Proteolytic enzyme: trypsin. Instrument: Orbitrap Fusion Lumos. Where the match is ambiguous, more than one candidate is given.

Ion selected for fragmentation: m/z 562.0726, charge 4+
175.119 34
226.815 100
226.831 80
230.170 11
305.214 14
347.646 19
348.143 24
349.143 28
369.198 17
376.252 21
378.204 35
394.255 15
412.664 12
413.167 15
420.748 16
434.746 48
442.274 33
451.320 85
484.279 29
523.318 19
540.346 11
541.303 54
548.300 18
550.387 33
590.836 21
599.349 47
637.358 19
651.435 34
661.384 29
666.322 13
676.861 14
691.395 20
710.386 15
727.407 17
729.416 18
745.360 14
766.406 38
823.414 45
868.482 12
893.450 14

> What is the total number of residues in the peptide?
Residue count: 15.

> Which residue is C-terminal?
K, that is, lysine.

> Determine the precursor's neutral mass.
A neutral mass of 2244.261 Da follows from (m/z − 1.00728) × 4.

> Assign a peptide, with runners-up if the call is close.
[TMTpro]-HPSEIVNVGDEITVK[TMTpro]
Assignment confidence: confident
Other contenders: -

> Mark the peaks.
305.214 tag ion | 369.198 b4-H2O++ | 378.204 b4++ | 434.746 b5++ | 442.274 b1 | 451.320 y1 | 484.279 b6++ | 541.303 b7++ | 550.387 y2 | 590.836 b8++ | 651.435 y3 | 676.861 b10++ | 868.482 b5

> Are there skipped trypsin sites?
Zero.